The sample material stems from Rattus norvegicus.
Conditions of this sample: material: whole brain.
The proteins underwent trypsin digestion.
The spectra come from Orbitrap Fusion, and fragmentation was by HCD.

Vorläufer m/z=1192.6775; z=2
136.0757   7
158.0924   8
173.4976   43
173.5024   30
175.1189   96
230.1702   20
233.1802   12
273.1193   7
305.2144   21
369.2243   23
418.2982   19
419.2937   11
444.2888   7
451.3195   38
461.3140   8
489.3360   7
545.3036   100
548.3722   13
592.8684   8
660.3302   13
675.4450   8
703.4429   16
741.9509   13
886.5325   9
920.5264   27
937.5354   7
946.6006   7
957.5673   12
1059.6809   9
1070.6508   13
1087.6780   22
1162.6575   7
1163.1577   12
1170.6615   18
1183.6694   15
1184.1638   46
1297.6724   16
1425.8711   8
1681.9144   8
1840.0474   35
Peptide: [TMTpro]-RLETVALPLQGLEDLAADR (prob. 90%)
Molecular formula: C98[13C]7H179N27[15N]2O33
Precursor error: +0.4 ppm
Intensity explained: 64%
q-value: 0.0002
Taxon: Rattus norvegicus
Observed mass: 2383.340 Da
Marked peaks:
136.0757   7 ?
158.0924   8 y1-NH3
173.4976   43 ?
173.5024   30 ?
175.1189   96 y1
230.1702   20 ?
233.1802   12 ?
273.1193   7 y2-NH3
305.2144   21 cleaved tag
369.2243   23 ?
418.2982   19 ?
419.2937   11 ?
444.2888   7 ?
451.3195   38 ?
461.3140   8 b1
489.3360   7 ?
545.3036   100 y5
548.3722   13 ?
592.8684   8 ?
660.3302   13 y6
675.4450   8 a3
703.4429   16 b3
741.9509   13 b11++
886.5325   9 b5-NH3
920.5264   27 b14++
937.5354   7 ?
946.6006   7 ?
957.5673   12 b6-NH3
1059.6809   9 a7
1070.6508   13 b7-NH3
1087.6780   22 b7
1162.6575   7 ?
1163.1577   12 ?
1170.6615   18 ?
1183.6694   15 precursor-H2O++
1184.1638   46 precursor-NH3++
1297.6724   16 y12
1425.8711   8 b10
1681.9144   8 y16
1840.0474   35 b14